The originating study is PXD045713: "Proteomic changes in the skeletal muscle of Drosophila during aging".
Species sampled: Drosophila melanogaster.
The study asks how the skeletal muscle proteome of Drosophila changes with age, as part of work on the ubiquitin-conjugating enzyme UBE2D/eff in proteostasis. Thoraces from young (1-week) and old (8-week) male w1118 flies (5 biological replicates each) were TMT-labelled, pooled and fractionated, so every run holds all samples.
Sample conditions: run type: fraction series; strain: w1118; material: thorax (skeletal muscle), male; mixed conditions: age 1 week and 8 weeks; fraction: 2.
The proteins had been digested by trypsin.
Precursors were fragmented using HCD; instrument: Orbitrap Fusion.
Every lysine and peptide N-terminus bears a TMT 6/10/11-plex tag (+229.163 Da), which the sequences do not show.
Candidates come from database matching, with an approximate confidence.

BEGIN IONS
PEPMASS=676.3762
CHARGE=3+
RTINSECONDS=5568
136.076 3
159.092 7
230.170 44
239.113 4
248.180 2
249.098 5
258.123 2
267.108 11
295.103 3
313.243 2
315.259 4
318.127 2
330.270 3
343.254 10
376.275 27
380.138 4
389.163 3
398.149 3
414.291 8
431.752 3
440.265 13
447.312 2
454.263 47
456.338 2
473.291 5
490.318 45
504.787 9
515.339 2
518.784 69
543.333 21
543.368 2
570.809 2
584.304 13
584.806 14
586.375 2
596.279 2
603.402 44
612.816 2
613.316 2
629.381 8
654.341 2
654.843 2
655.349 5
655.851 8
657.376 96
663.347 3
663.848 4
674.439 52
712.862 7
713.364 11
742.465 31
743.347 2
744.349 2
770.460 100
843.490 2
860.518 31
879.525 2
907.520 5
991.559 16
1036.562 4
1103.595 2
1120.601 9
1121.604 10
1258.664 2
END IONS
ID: LAENIHEMWALNK (99%)
Mods: only the fixed ones
Formula: C86[13C]8H149N21[15N]2O24S
Theoretical neutral mass: 2026.1076 Da
Precursor error: -0.4 ppm
Bond coverage: 12 of 12
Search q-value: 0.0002
Measured neutral mass: 2026.107 Da
Order not fixed by the main ion series: none
Identified fragments: 770.46 [b5] | 657.38 [b4] | 518.78 [b7(2+)] | 674.44 [y4] | 454.26 [b6(2+)] | 490.32 [y2] | 230.17 [tag ion] | 603.40 [y3] | 860.52 [y5] | 742.47 [a5] | 376.28 [y1] | 543.33 [b3] | 991.56 [y6] | 584.81 [b8(2+) isotope] | 584.30 [b8(2+)] | 267.11 [internal HE] | 713.36 [b10(2+) isotope] | 1121.60 [y7 isotope] | 343.25 [b1] | 1120.60 [y7] | 629.38 [a4] | 414.29 [b2] | 159.09 [immonium W] | 712.86 [b10(2+)] | 907.52 [b6] | 473.29 [y2-17] | 249.10 [internal HE-18] | 380.14 [internal HEM-18] | 315.26 [a1] | 239.11 [internal HE-28] | 1036.56 [b7] | 389.16 [internal MWA] | 398.15 [internal HEM] | 843.49 [y5-17] | 515.34 [a3] | 258.12 [internal WA] | 586.38 [y3-17] | 879.53 [a6] | 318.13 [internal MW]